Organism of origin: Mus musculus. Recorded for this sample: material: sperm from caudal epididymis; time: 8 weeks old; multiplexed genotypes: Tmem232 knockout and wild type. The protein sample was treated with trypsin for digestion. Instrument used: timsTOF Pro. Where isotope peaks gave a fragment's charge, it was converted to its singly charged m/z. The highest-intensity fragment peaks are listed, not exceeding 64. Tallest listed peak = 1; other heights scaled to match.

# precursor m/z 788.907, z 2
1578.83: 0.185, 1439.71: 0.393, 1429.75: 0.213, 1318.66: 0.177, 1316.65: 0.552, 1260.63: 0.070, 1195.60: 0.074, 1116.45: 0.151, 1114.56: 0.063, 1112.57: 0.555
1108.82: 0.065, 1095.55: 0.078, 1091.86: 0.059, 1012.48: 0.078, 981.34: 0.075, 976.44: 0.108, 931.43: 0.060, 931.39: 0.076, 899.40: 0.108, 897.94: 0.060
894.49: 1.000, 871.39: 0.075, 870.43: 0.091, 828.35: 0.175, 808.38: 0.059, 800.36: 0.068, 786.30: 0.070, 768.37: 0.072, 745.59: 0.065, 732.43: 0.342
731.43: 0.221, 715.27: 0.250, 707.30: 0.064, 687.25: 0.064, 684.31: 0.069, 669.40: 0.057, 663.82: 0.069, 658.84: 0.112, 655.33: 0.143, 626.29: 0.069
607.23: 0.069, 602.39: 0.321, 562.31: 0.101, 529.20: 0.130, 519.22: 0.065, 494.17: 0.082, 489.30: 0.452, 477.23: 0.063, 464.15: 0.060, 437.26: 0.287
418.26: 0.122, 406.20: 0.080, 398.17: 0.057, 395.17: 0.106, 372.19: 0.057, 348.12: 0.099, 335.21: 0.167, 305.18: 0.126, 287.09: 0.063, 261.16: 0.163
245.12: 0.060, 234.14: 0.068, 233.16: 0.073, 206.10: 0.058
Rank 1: FLGFW[Dioxidation]YEIALASK
Probability correct: 90%
Also possible: -
Modifications: dioxidation on W5
Formula: C78H109N15O20
Theoretical neutral mass: 1575.7973 Da
Source protein: Epididymal-specific lipocalin-5 (Lcn5, A2AJB7)
Order not fixed by the main ion series: G3-F4, S12-K13
Annotation: y2 at 234.14; y3 at 305.18; y4 at 418.26; y5 at 489.30; y6 at 602.39; y7 at 731.43; y8 at 894.49; y9 at 1112.57; y11 at 1316.65; y11++ at 658.84; y12 at 1429.75; b2 at 261.16; y9-NH3 at 1095.55; a2 at 233.16; int. YEI at 406.20